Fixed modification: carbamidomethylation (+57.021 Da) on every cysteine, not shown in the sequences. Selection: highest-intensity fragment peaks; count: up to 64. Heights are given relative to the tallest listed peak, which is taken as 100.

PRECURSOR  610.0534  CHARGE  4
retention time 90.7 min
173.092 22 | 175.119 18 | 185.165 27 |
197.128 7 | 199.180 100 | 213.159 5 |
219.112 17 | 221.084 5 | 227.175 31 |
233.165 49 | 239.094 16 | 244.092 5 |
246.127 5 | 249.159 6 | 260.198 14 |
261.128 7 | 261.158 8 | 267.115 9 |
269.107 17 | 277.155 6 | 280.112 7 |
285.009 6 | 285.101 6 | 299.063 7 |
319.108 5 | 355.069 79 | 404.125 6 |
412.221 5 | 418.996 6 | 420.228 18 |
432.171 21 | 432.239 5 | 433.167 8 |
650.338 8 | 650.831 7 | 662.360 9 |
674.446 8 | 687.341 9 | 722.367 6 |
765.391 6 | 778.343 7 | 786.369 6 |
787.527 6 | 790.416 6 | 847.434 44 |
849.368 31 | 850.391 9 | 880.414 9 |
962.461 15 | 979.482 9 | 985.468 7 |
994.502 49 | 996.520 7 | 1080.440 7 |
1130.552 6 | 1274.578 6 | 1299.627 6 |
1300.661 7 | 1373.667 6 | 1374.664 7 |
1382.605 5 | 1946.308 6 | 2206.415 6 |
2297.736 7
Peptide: LLYMHM[Oxidation]LGYPAHFGQLECLK
Confidence: 55%
Alternatives: LLYM[Oxidation]HMLGYPAHFGQLECLK (confidence 35%)
Same sequence; the site is what is uncertain.
Species: Homo sapiens | Measured neutral mass: 2436.184 Da
Fragment annotation (best match): 199.180 = a2+, 227.175 = b2+, 260.198 = y2+, 420.228 = y3+, 432.171 = internal YMH, 650.338 = y11++, 662.360 = y5+, 790.416 = y6+, 847.434 = y7+, 994.502 = y8+, 1299.627 = y11+

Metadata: The origin of the sample is Homo sapiens. Sample details: material: cultured cells; fraction: HILIC fraction 11. For digestion, trypsin was used. Frag. method: HCD.